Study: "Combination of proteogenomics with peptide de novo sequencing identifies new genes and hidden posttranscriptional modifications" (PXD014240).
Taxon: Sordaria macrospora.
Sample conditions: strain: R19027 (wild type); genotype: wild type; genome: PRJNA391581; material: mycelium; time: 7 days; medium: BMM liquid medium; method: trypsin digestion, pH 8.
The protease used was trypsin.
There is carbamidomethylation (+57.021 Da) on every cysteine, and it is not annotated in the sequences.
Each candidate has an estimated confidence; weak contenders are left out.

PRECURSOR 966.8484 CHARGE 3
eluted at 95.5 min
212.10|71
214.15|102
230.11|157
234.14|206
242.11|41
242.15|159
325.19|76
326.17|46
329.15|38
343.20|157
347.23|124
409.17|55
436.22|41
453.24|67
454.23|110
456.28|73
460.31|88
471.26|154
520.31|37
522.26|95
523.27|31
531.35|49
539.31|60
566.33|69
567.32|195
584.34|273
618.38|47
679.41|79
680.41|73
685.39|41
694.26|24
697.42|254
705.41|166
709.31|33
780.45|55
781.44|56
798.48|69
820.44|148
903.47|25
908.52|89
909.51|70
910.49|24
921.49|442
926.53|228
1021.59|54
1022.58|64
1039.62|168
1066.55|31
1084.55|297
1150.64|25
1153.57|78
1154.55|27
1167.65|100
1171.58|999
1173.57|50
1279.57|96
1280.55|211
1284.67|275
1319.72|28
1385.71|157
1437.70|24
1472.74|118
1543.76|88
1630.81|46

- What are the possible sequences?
  QLTQILTQLQTSASTLSYTDSSALLSK
Conf.: high
Other contenders: none close

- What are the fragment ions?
  212.10 is int TQ-H2O | 214.15 is a2+ | 230.11 is int TQ | 234.14 is y2+ | 242.15 is b2+ | 325.19 is b3-H2O+ | 326.17 is b3-NH3+ | 343.20 is b3+ | 347.23 is y3+ | 453.24 is b4-H2O+ | 454.23 is b4-NH3+ | 456.28 is int LTQI | 460.31 is y4+ | 471.26 is b4+ | 531.35 is y5+ | 566.33 is b5-H2O+ | 567.32 is b5-NH3+ | 584.34 is b5+ | 618.38 is y6+ | 679.41 is b6-H2O+ | 697.42 is b6+ | 705.41 is y7+ | 781.44 is b7-NH3+ | 798.48 is b7+ | 820.44 is y8+ | 903.47 is y9-H2O+ | 908.52 is b8-H2O+ | 921.49 is y9+ | 926.53 is b8+ | 1022.58 is b9-NH3+ | 1039.62 is b9+ | 1084.55 is y10+ | 1150.64 is b10-NH3+ | 1153.57 is y11-H2O+ | 1154.55 is y11-NH3+ | 1171.58 is y11+ | 1284.67 is y12+ | 1385.71 is y13+ | 1472.74 is y14+ | 1630.81 is y16+

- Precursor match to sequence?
  Calculated m/z 966.8484 implies an error of 0.0 ppm.

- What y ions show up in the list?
  y2, y3, y4, y5, y6, y7, y8, y9, y10, y11, y12, y13, y14 and y16.

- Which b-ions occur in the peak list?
  b2, b3, b4, b5, b6, b7, b8 and b9.

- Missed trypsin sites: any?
  No missed cleavages.